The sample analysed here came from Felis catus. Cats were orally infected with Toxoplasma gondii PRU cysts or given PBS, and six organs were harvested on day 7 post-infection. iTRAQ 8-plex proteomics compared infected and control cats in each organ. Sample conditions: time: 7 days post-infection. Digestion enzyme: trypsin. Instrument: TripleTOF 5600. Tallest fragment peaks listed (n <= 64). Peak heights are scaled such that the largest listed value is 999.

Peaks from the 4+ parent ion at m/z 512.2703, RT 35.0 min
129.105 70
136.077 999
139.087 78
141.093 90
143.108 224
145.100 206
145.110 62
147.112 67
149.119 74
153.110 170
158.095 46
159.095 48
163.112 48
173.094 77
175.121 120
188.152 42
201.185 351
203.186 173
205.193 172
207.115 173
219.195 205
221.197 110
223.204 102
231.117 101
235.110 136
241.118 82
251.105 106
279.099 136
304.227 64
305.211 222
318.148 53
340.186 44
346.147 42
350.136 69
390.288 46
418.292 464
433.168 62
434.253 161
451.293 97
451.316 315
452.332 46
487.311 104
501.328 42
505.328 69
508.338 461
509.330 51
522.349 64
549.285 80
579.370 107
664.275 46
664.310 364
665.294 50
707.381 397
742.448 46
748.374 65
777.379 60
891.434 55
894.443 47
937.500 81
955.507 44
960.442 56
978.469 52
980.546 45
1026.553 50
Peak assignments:
y1	451.32
y2	508.34
y3	579.37
y4	742.45
b1	418.29
b2	505.33
b4	707.38
b6	955.51
b7	1026.55
b2-H2O	487.31
b6-H2O	937.50
SDF internal	350.14
Imm-Y	136.08
whole tag	305.21
Possible sequences:
- (itraq8)-LSSDFTAYDYAGK(itraq8)	0.99
Modified residues: an iTRAQ 8-plex tag on the N-terminus and an iTRAQ 8-plex tag on K13
Chemical formula: C79[13C]14H140N20[15N]2O29
Calculated monoisotopic mass: 2045.0567 Da
Mass error: -2.2 ppm
Matched intensity: 41%
Backbone bonds with an ion: 9 of 12
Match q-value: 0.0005
Protein's organism: Felis catus